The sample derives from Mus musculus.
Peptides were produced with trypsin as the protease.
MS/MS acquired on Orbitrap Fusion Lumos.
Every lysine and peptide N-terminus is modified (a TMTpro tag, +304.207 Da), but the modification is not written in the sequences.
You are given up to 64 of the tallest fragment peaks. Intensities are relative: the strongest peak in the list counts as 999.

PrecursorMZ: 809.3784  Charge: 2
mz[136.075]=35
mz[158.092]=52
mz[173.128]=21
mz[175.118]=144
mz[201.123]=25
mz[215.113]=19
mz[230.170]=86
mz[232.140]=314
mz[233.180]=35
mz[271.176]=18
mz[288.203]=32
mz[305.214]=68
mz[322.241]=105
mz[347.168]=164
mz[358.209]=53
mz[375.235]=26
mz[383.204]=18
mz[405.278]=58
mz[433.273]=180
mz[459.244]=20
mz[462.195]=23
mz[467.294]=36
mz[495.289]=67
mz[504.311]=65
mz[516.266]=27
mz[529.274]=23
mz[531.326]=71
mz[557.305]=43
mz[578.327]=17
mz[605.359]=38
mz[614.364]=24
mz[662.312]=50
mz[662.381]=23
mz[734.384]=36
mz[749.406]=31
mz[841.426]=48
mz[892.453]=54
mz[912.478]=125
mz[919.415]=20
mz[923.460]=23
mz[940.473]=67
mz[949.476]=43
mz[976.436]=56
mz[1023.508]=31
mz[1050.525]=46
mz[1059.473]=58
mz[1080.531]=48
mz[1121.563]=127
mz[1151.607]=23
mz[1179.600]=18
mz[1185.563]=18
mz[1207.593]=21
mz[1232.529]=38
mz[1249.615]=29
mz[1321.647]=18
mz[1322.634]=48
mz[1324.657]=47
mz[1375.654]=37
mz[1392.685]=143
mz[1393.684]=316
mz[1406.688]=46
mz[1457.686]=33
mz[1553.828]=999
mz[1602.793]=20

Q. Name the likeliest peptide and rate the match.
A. W(kyn)M(ox)GGAELSDDGR
Probability correct: 90%
Lower-ranked matches: none in contention

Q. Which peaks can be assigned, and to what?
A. 158.092 y(1)-NH3; 175.118 y(1); 215.113 y(2)-NH3; 232.140 y(2); 305.214 cleaved tag; 347.168 y(3); 462.195 y(4); 467.294 a(1); 495.289 b(1); 578.327 b(2)-CH4SO; 662.312 y(6); 892.453 b(6)-CH4SO; 919.415 y(9); 976.436 y(10); 1059.473 y(11)-CH4SO; 1207.593 b(9)-CH4SO

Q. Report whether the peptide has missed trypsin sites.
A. It has none.